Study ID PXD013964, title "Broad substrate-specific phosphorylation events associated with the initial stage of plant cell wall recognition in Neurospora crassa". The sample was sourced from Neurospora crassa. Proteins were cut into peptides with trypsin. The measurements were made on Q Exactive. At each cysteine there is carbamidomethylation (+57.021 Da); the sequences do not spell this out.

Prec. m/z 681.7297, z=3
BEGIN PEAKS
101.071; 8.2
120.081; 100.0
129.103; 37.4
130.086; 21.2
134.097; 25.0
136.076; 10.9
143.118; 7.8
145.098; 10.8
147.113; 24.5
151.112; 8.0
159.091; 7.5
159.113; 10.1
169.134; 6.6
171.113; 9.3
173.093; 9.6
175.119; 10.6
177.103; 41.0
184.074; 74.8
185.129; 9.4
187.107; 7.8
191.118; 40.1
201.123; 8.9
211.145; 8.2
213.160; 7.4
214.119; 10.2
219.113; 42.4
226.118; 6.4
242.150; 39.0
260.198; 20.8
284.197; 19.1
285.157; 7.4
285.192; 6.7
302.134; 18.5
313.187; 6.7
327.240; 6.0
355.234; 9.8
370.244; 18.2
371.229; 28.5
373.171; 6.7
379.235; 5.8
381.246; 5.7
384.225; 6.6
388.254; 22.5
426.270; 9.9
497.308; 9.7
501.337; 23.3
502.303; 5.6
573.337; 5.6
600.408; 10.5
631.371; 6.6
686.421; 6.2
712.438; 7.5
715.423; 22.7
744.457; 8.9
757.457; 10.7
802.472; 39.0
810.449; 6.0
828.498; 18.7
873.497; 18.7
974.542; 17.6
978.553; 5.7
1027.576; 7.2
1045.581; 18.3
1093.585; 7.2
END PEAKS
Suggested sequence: FALGLLAAAAVATASDVIQLK
How sure: confident, 99%
Mods: none
Calculated monoisotopic mass: 2042.1776 Da
Explained intensity: 69%
Backbone bonds with an ion: 15 of 20
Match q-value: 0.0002
Protein match: Protein disulfide-isomerase (NCU09223, Q7S399)
Position in protein: 7-27
Ion assignments: immonium F 120.081 | b2 219.113 | a2 191.118 | internal IQ 242.150 | y7 802.472 | y1-H2O 129.103 | y3-NH3 371.229 | y1 147.113 | y4 501.337 | y6 715.423 | y3 388.254 | y1-NH3 130.086 | y2 260.198 | internal LGL 284.197 | b9 828.498 | y8 873.497 | internal SDV 302.134 | y10 1045.581 | y3-H2O 370.244 | y9 974.542 | internal AT-CO 145.098 | b8 757.457 | y5 600.408 | internal AAA 214.119 | internal IQL 355.234 | internal AT 173.093 | internal AL 185.129 | internal LG 171.113 | immonium Q 101.071 | internal LG-CO 143.118 | internal VI 213.160 | internal AAAA 285.157 | y10-H2O 1027.576 | internal ASDV 373.171 | internal AAAV 313.187 | b7 686.421 | b5 502.303